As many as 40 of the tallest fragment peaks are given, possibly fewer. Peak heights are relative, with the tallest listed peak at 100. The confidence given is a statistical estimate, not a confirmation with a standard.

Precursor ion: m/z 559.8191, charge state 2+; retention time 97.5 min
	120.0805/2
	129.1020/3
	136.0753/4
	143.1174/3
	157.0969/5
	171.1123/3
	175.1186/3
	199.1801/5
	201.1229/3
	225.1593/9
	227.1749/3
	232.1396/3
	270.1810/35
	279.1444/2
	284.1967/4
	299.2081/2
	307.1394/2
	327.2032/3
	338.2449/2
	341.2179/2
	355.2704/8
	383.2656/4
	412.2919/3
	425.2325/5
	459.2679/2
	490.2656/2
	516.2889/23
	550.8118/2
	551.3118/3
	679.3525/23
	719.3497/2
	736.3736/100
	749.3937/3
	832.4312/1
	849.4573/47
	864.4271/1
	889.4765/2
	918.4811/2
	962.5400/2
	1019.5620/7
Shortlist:
  VGILGYGNLGR - confident, 99%
Calculated mass: 1117.6244 Da | Error: -0.7 ppm | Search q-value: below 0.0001 | Observed mass: 1117.624 Da | Stretches of unproven order: N8-L9
Identified fragments: 129.1020 [a2], 136.0753 [immonium Y], 143.1174 [int GI-CO], 157.0969 [b2], 171.1123 [int GI], 175.1186 [y1], 199.1801 [int IL-CO], 227.1749 [int IL], 232.1396 [y2], 270.1810 [b3], 284.1967 [int GIL], 341.2179 [int GILG], 355.2704 [a4], 383.2656 [b4], 425.2325 [y8++], 459.2679 [y4], 516.2889 [y5], 550.8118 [parent-H2O++], 551.3118 [parent-NH3++], 679.3525 [y6], 719.3497 [y7-NH3], 736.3736 [y7], 832.4312 [y8-NH3], 849.4573 [y8], 962.5400 [y9], 1019.5620 [y10]

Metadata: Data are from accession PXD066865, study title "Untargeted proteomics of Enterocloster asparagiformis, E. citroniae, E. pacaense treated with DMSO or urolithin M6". Study of urolithin metabolism by gut Enterocloster species. Cultures of E. asparagiformis, E. citroniae and E. pacaense were treated with urolithin M6 or DMSO vehicle, and untargeted proteomics was used to find proteins induced by the urolithin, leading to a 10-hydroxy urolithin dehydroxylase operon (uxd). Sample details: material: cell lysate; treatment: vehicle (DMSO); time: 4 h. The enzyme used for digestion was trypsin. Acquisition instrument: Orbitrap Fusion.